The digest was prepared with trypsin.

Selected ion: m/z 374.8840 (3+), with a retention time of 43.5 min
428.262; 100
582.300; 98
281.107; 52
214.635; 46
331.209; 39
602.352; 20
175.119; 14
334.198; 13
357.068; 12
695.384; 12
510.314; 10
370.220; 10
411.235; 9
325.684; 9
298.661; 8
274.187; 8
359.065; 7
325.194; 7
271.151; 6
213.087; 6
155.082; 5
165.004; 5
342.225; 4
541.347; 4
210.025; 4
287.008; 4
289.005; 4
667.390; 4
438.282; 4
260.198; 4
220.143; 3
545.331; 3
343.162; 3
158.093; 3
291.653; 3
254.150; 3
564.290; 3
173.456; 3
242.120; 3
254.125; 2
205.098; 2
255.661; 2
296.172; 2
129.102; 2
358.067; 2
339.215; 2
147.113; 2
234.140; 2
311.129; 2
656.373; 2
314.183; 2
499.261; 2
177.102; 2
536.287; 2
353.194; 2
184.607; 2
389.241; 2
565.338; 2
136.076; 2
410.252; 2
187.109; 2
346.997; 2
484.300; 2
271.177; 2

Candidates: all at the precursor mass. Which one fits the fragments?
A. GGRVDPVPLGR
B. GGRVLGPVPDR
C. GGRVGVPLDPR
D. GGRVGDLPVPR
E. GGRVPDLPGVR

Candidate E. Count of matched b and y ions: 7 for A, 3 for B, 3 for C, 3 for D and 14 for E.

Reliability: secure
Assignments:
mz,ion
155.082,int. PG
158.093,y1-NH3
175.119,y1
177.102,b4-NH3^2
213.087,int. PD
214.635,y4^2
234.140,b5^2
254.125,b3-NH3
254.150,int. PGV
271.151,b3
271.177,y5^2
274.187,y2
291.653,b6^2
314.183,y3-NH3
331.209,y3
342.225,a4
353.194,b4-NH3
370.220,b4
410.252,y4-H2O
411.235,y4-NH3
428.262,y4
541.347,y5
564.290,b6-H2O
582.300,b6
656.373,y6
667.390,a7
695.384,b7